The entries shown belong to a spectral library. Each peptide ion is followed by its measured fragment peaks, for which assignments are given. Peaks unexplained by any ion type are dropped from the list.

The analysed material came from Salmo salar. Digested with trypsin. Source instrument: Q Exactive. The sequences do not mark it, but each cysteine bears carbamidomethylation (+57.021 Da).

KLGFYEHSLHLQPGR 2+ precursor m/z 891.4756
175.119|1182 "y1"
312.166|794 "y3-NH3"
318.180|623 "internal LGF"
329.193|10000 "y3"
440.225|720 "y4-NH3"
457.255|4434 "y4"
522.788|1371 "y9(2+)"
570.334|5557 "y5"
707.396|5625 "y6"
770.884|3752 "y13(2+)"
771.390|4622 "y13(2+)+i"
820.479|2710 "y7"
875.439|2666 "b7"
882.965|2544 "precursor-NH3(2+)"
907.512|8594 "y8"
1044.575|8530 "y9"
1057.536|1111 "b9-H2O"
1173.615|4907 "y10"
1212.625|2500 "b10"
1325.690|1323 "b11"
1336.678|4380 "y11"
1453.754|3069 "b12"
1540.770|3325 "y13"
Est. probability: 0.99

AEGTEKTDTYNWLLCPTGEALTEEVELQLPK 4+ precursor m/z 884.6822
159.091|10000 "immonium W"
173.092|1705 "a2"
199.107|2371 "internal PT"
201.086|2532 "b2"
242.149|1986 "internal LQ"
244.165|8491 "y2"
258.108|1704 "b3"
274.121|1581 "internal LC"
353.181|1531 "internal ELQ-H2O"
357.247|3792 "y3"
371.194|1721 "internal ELQ"
385.171|3081 "internal PTGE"
456.211|3037 "internal PTGEA"
485.305|1936 "y4"
569.292|1934 "internal PTGEAL"
598.386|3398 "y5"
605.763|1846 "b11(2+)"
698.800|2328 "b12(2+)"
699.302|2727 "b12(2+)+i"
727.434|4321 "y6"
755.348|1636 "b13(2+)"
826.507|3726 "y7"
877.458|1890 "y16(2+)"
915.421|2290 "b9-H2O"
955.548|3643 "y8"
1084.598|2988 "y9"
1096.475|1785 "b10"
1185.639|3750 "y10"
1210.514|6592 "b11"
1298.701|2556 "y11"
1369.735|1528 "y12"
1396.599|1719 "b12"
Est. probability: 0.99

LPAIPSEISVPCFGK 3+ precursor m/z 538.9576
169.097|1081 "internal PA"
201.123|748 "internal IS"
204.134|881 "y2"
230.096|1007 "internal PC-CO"
258.090|2600 "internal PC"
282.181|3469 "b3"
304.646|1598 "y5(2+)"
351.203|2998 "y3"
365.127|203 "internal CFG"
367.269|2040 "a4"
395.265|2322 "b4"
405.157|835 "internal PCF"
427.220|1284 "internal IPSE"
462.180|559 "internal PCFG"
511.232|1632 "y4"
514.247|246 "internal PSEIS"
561.337|638 "b6-H2O"
595.307|625 "internal PAIPSE"
608.286|10000 "y5"
707.349|676 "y6"
708.392|2710 "b7"
794.383|1705 "y7"
890.495|955 "b9-H2O"
Est. probability: 0.99